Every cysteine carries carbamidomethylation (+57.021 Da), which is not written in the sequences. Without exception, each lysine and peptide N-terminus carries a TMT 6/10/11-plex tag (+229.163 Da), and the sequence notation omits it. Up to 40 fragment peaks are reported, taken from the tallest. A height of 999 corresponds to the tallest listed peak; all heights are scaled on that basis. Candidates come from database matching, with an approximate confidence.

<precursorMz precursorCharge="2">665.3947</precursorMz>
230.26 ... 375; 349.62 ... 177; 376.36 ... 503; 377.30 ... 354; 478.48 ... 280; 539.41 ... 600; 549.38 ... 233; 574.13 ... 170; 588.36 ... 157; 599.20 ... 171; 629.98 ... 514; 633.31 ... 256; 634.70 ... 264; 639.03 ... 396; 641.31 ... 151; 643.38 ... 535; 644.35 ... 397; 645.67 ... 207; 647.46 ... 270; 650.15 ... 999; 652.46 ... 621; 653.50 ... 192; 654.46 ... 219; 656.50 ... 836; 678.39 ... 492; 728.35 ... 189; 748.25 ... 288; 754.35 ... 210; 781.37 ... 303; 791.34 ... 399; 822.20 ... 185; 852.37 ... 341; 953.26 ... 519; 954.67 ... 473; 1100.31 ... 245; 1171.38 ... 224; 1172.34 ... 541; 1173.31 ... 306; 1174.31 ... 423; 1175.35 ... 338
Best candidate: FTAEIYK
Certainty: confident
Runners-up: none
Theoretical neutral mass: 1328.7746 Da
Matched intensity: 37%
From protein: Protocadherin Fat 1 (FAT1, Q14517)
Taxon: Homo sapiens
Neutral mass: 1328.775 Da
Ion assignments: 376.36 is y1, 539.41 is y2, 652.46 is y3, 781.37 is y4, 852.37 is y5, 478.48 is b2, 549.38 is b3, 678.39 is b4, 791.34 is b5, 954.67 is b6, 656.50 is p-H2O 2+, 653.50 is y3 isotope

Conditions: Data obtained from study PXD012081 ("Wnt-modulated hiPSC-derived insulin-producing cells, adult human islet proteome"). This sample is of Homo sapiens origin. Experimental condition: run type: fraction series; material: hiPSC-derived pancreatic endocrine cells and adult pancreatic islets (mixed in TMT pool); extract: basic pH reversed-phase peptide fraction. Digestion of the proteins employed trypsin. Spectra were acquired by CID fragmentation; the instrument was Orbitrap Fusion. Fragment tolerance: 0.5 m/z.